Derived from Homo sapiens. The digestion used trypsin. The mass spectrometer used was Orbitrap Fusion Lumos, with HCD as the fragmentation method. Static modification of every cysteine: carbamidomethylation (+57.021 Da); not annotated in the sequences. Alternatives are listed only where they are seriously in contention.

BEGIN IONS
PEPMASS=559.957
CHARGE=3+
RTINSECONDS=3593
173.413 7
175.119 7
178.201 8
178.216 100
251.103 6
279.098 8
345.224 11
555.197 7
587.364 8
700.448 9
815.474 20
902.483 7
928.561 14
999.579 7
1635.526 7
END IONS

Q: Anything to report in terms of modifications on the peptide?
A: Yes, record a diglycine remnant of ubiquitin on K11.

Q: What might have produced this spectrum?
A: YDGSQQALDLK[+114.0429]GLR (0.99)

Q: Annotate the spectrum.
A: 815.474 = y_6 | 928.561 = y_7 | 345.224 = y_3 | 700.448 = y_5 | 279.098 = b_2 | 587.364 = y_4 | 175.119 = y_1 | 251.103 = a_2